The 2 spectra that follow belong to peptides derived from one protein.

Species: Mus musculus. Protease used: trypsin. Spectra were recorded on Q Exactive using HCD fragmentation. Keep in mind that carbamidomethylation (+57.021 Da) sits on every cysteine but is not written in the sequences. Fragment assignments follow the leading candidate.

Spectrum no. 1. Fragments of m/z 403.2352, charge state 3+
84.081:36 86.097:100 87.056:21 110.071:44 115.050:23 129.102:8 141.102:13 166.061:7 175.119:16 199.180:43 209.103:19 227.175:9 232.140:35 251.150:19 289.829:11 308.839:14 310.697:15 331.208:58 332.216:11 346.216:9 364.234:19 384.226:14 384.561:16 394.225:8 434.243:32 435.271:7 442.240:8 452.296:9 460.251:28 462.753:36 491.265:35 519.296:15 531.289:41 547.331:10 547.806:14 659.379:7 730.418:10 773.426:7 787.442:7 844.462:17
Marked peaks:
175.119  y1 +R
232.140  y2 +G
331.208  y3 +V
460.251  y4 +E
531.289  y5 +A
773.426  y6 +K[+114.0429]
844.462  y7 +A
491.265  y8^2+ +H
547.806  y9^2+ +L
227.175  b2 +LL
364.234  b3 +H
435.271  b4 +A
442.240  y4-H2O
199.180  a2
209.103  int. HA
251.150  int. LH
86.097  immonium L/I
110.071  immonium H
Best candidate: LLHAK[+114.0429]AEVGR (confidence 99%)

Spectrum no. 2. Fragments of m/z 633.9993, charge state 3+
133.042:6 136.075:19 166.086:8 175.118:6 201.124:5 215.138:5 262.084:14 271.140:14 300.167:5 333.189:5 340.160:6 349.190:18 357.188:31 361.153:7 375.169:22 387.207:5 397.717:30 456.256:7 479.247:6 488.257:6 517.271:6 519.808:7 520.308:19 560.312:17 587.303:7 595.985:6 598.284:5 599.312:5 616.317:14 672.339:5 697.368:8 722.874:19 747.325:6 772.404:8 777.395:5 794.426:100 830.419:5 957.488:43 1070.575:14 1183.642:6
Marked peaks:
175.118  y1 +R
333.189  y3 +SA
560.312  y5 +QV
697.368  y6 +H
349.190  y6^2+
794.426  y7 +P
397.717  y7^2+
957.488  y8 +Y
479.247  y8^2+
1070.575  y9 +L
1183.642  y10 +L
672.339  y11^2+ +C
722.874  y12^2+ +T
772.404  y13^2+ +V
595.985  y14^3+ +K[+114.0429]
357.188  b2 +NK[+114.0429]
456.256  b3 +V
830.419  b6 +TCL
777.395  y7-NH3
340.160  b2-NH3
201.124  int. VT
262.084  int. TC
361.153  int. VTC
375.169  int. TCL
387.207  int. CLL
133.042  immonium C(cam)
136.075  immonium Y
Best candidate: NK[+114.0429]VTCLLYPHQVSAR (confidence 99%)

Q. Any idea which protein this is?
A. WD repeat-containing protein 7 (Wdr7, Q920I9).

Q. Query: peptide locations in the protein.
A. NKVTCLLYPHQVSAR (465-479), LLHAKAEVGR (858-867).

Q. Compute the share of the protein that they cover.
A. That is 25 of 1489 residues, so 2%.